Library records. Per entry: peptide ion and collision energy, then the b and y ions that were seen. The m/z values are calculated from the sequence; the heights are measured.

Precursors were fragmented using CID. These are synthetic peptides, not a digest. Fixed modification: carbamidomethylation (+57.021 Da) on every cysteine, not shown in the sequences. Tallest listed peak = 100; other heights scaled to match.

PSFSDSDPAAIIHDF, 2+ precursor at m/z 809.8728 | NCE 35
332.160 / 2 = b3
418.172 / 25 = y3
419.193 / 11 = b4
442.237 / 2 = y8++
531.256 / 21 = y4
534.219 / 23 = b5
543.267 / 1 = y10++
600.780 / 2 = y11++
621.251 / 7 = b6
644.340 / 34 = y5
669.820 / 20 = b13++
715.377 / 16 = y6
717.830 / 18 = y13++
727.333 / 63 = b14++
736.278 / 93 = b7
761.346 / 3 = y14++
786.414 / 19 = y7
833.331 / 3 = b8
883.467 / 100 = y8
904.368 / 10 = b9
975.405 / 26 = b10
998.494 / 16 = y9
1085.526 / 31 = y10
1088.490 / 35 = b11
1200.553 / 16 = y11
1201.573 / 30 = b12
1287.585 / 16 = y12
1338.632 / 1 = b13
1434.654 / 10 = y13
1521.686 / 3 = y14

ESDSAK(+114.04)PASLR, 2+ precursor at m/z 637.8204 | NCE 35
288.203 / 3 = y2
332.109 / 1 = b3
375.235 / 5 = y3
393.235 / 3 = y6++
415.188 / 1 = b7++
428.754 / 3 = y7++
446.272 / 2 = y4
472.270 / 12 = y8++
490.178 / 4 = b5
529.783 / 7 = y9++
543.325 / 100 = y5
550.765 / 4 = b10++
573.299 / 9 = y10++
732.316 / 24 = b6
785.463 / 16 = y6
856.500 / 6 = y7
900.406 / 2 = b8
943.532 / 5 = y8
987.438 / 1 = b9
1100.522 / 1 = b10

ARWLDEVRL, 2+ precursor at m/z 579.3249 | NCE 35
228.146 / 6 = b2
258.661 / 2 = y4++
387.271 / 75 = y3
414.225 / 4 = b3
513.778 / 40 = b8++
516.314 / 77 = y4
527.309 / 6 = b4
543.806 / 4 = y8++
631.341 / 10 = y5
642.336 / 100 = b5
744.425 / 10 = y6
771.378 / 67 = b6
870.447 / 10 = b7
930.504 / 19 = y7